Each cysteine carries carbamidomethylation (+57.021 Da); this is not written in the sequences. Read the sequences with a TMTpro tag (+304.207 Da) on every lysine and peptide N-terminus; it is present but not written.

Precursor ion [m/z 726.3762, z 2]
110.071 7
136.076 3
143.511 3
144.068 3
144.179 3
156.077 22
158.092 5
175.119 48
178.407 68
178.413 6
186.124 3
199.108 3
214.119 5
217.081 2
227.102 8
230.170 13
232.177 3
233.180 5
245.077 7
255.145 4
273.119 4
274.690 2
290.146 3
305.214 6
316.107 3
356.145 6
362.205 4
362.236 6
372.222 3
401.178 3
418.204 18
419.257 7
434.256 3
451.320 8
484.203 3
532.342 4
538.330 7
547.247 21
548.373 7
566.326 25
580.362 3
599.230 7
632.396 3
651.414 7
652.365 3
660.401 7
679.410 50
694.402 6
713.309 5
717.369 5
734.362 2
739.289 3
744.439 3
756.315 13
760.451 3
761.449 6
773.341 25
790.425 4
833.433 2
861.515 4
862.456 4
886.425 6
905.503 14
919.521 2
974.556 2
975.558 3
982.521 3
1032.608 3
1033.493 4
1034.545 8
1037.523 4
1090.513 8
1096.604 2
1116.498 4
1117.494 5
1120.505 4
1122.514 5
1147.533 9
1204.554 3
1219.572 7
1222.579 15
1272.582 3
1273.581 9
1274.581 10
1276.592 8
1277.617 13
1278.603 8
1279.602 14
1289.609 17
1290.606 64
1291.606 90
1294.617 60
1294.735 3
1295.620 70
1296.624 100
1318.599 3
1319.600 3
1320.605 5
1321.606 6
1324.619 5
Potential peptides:
1) GGFLPEEQDR: confident, 99%
Mods: only the fixed ones; Molecular formula: C57[13C]7H99N15[15N]2O21; Explained intensity: 28%; Protein: Kinesin-like protein KIF15 (KIF15, Q9NS87); Residues: 479-488; Organism: Homo sapiens; Observed mass: 1450.738 Da
Matched peaks:
158.092	y1-NH3+
175.119	y1+
273.119	y2-NH3+
290.146	y2+
305.214	cleaved tag
356.145	int PEE
362.236	b1+
401.178	y3-NH3+
418.204	y3+
419.257	b2+
484.203	int PEEQ
538.330	a3+
547.247	y4+
566.326	b3+
599.230	int PEEQD
651.414	a4+
679.410	b4+
717.369	parent-H2O++
756.315	y6-NH3+
773.341	y6+
886.425	y7+
905.503	b6+
1033.493	y8+
1034.545	b7+
1090.513	y9+

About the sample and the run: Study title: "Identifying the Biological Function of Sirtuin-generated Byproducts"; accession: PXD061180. Sampled organism(s): Homo sapiens. Conditions of this sample: strain: HCT116; material: cell lysate; extract: soluble fraction after 48-58 °C heat gradient; multiplexed treatments: water control, O-acetyl-ADP-ribose, ADP-ribose, nicotinamide, NAD, AMP (1 mM each). Proteolytic enzyme: trypsin. Spectra from Orbitrap Fusion Lumos, fragmentation method HCD.